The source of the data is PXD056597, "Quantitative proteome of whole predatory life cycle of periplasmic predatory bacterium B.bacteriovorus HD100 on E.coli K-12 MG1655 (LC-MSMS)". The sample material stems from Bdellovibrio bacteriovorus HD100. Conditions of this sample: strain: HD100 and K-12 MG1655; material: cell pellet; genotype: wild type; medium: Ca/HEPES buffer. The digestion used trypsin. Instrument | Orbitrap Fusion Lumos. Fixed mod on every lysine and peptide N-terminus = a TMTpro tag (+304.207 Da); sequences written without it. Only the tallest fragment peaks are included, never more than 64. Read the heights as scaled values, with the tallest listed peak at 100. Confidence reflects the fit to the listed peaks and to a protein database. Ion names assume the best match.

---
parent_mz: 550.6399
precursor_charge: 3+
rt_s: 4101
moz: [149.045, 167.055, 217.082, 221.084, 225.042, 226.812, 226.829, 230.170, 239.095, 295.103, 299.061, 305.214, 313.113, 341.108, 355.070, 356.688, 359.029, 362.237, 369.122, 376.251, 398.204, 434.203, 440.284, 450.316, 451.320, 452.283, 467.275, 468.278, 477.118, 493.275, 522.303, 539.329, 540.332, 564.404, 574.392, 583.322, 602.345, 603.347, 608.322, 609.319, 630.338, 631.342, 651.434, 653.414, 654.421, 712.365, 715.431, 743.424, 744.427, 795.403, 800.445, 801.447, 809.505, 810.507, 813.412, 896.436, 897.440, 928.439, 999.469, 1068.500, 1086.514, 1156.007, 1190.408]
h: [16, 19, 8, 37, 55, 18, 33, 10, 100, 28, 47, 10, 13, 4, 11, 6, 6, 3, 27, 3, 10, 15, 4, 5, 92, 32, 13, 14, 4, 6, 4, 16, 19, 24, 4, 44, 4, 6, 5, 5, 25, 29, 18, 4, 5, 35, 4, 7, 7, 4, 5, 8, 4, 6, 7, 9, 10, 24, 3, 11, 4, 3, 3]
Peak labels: y1 at 451.320 | y2 at 564.404 | y3 at 651.434 | b1 at 452.283 | b2 at 583.322 | b3 at 712.365 | b4 at 813.412 | b5 at 928.439 | b6 at 999.469 | b7 at 1086.514 | b4-H2O at 795.403 | b7-H2O at 1068.500 | intact tag at 305.214
Proposed peptides:
* FMETDASLK, probability 99%
PTMs: only the fixed ones
Formula: C61[13C]14H122N12[15N]4O22S
Calculated mass: 1648.8991 Da
Bond coverage: 8 of 8
From protein: Superoxide dismutase (sodB, Q6MHD3)
Location: 41-49
Organism: Bdellovibrio bacteriovorus
Neutral mass: 1648.898 Da